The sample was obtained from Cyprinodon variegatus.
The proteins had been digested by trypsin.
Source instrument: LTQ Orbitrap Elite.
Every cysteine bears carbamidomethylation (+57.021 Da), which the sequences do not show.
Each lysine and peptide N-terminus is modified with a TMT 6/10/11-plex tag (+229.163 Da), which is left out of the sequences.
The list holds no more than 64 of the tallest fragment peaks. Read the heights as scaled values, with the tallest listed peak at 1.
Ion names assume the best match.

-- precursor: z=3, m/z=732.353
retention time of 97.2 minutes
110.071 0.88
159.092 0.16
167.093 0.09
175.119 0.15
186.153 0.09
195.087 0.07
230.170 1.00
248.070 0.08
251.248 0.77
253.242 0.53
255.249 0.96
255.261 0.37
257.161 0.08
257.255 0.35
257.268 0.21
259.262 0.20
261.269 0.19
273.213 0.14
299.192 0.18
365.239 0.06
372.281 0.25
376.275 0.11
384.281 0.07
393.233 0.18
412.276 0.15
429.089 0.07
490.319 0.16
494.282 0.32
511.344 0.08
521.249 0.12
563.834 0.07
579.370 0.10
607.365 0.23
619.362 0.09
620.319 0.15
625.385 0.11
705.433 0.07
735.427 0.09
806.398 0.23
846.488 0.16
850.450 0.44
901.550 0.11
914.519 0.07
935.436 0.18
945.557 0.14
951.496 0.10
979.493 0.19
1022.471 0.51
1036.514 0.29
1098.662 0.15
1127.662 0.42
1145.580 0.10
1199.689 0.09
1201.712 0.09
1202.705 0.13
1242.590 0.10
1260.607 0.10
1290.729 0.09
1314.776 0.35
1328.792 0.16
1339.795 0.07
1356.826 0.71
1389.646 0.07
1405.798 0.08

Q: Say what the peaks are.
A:
175.119 y(1) +R
521.249 y(4) +SCV
620.319 y(5) +V
806.398 y(6) +W
935.436 y(7) +E
1022.471 y(8) +S
393.233 b(1) +Y
494.282 b(2) +T
607.365 b(3) +I
735.427 b(4) +Q
850.450 b(5) +D
979.493 b(6) +E
1036.514 b(7) +G
1260.607 b(9) +HS
1389.646 b(10) +E
257.161 y(2)-17
1242.590 b(9)-18
365.239 a(1)
579.370 a(3)
951.496 a(6)
110.071 immonium H
159.092 immonium W
230.170 tag ion

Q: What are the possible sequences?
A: YTIQDEGHSEWVSCVR (almost certain)